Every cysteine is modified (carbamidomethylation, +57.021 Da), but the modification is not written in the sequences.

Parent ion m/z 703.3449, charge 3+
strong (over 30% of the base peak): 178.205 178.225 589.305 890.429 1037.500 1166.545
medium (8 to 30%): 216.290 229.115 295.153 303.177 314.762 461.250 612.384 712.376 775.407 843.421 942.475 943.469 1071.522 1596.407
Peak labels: 303.177: y2 | 461.250: y4 | 589.305: y5 | 295.153: y5^2 | 775.407: y7 | 890.429: y8 | 1037.500: y9 | 1166.545: y10 | 712.376: b6 | 843.421: b7 | 942.475: b8 | 1071.522: b9
ID: K[GG]NGVQAMVEFDSVQSAQR
Confidence in the match: secure, 99%
Not ruled out: none in contention
Modified residues: a diglycine remnant of ubiquitin on K1
Chemical formula: C87H142N28O31S
Calculated mass: 2107.0117 Da
Matched intensity: 59%
Cleavages seen: 9 of 17
Source protein: Heterogeneous nuclear ribonucleoprotein L (HNRNPL, P14866)
Species: Homo sapiens
Observed mass: 2107.013 Da

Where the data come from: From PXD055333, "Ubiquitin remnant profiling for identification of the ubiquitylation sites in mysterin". The biological source of the sample is Homo sapiens. Proteolytic enzyme: trypsin. Which instrument and fragmentation? Orbitrap Fusion Lumos and HCD.